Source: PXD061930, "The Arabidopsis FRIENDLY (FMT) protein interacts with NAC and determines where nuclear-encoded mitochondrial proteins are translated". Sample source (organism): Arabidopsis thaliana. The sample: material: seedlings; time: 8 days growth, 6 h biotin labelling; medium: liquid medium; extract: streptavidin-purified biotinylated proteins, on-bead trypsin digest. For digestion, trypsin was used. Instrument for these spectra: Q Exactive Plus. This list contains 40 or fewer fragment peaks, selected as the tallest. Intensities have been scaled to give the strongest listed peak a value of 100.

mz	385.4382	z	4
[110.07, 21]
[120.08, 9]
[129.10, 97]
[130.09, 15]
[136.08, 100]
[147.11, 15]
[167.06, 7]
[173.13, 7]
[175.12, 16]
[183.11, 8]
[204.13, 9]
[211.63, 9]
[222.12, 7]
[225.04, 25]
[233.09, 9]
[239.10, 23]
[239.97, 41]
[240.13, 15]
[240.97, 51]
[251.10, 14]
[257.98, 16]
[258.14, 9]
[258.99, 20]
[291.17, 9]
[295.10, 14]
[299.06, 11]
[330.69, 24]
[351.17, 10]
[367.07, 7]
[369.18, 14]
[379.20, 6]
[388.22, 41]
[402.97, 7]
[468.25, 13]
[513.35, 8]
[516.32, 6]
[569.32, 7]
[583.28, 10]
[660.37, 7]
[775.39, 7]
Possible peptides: {"EKEVDYDGSKPSGK": "99%"}
Mods: none | Precursor error: -1.5 ppm | Neutral mass: 1537.724 Da | Order taken from the database: E1-K2, E3-Y6, G8-S9
Peak identities:
[110.07, 21] <none>
[120.08, 9] <none>
[129.10, 97] <y1-H2O>
[130.09, 15] <y1-NH3>
[136.08, 100] <imm(Y)>
[147.11, 15] <y1>
[167.06, 7] <none>
[173.13, 7] <none>
[175.12, 16] <none>
[183.11, 8] <none>
[204.13, 9] <y2>
[211.63, 9] <none>
[222.12, 7] <none>
[225.04, 25] <none>
[233.09, 9] <none>
[239.10, 23] <none>
[239.97, 41] <none>
[240.13, 15] <b2-H2O>
[240.97, 51] <none>
[251.10, 14] <none>
[257.98, 16] <none>
[258.14, 9] <b2>
[258.99, 20] <none>
[291.17, 9] <y3>
[295.10, 14] <none>
[299.06, 11] <none>
[330.69, 24] <y7^2>
[351.17, 10] <none>
[367.07, 7] <none>
[369.18, 14] <b3-H2O>
[379.20, 6] <y8-H2O^2>
[388.22, 41] <y4>
[402.97, 7] <none>
[468.25, 13] <b4-H2O>
[513.35, 8] <none>
[516.32, 6] <y5>
[569.32, 7] <none>
[583.28, 10] <b5-H2O>
[660.37, 7] <y7>
[775.39, 7] <y8>